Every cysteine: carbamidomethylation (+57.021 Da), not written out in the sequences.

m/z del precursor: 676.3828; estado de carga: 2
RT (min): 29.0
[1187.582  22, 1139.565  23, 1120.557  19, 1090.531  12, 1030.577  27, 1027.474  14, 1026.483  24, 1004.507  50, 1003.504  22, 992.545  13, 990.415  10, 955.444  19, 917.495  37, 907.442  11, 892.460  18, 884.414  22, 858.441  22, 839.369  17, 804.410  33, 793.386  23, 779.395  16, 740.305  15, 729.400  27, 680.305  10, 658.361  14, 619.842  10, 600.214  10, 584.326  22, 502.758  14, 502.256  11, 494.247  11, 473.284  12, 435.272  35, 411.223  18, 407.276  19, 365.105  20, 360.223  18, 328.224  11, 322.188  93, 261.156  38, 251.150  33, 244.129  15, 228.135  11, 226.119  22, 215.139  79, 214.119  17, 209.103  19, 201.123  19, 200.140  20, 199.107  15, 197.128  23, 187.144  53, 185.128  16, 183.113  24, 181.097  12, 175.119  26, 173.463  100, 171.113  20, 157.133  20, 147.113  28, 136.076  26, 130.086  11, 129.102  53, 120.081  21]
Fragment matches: 147.113 = y1 +K | 261.156 = y2 +N | 360.223 = y3 +V | 804.410 = y7 | 917.495 = y8 +I | 1030.577 = y9 +L | 584.326 = y10^2 +H | 619.842 = y11^2 +A | 185.128 = b2 +IA | 322.188 = b3 +H | 435.272 = b4 +L | 992.545 = b9 | 129.102 = y1-18 | 130.086 = y1-17 | 244.129 = y2-17 | 157.133 = a2 | 407.276 = a4
Hits:
1) IAHLISVEEVNK, high
Mods: none
Formula: C60H102N16O19
Monoisotopic mass: 1350.7507 Da
Matched intensity: 32%
Bonds covered: 8 of 11
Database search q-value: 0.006
Observed mass: 1350.751 Da

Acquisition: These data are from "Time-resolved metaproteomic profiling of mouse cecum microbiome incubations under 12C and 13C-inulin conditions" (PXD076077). The proteins were cleaved with trypsin. Recorded with HCD fragmentation (instrument: Orbitrap Fusion).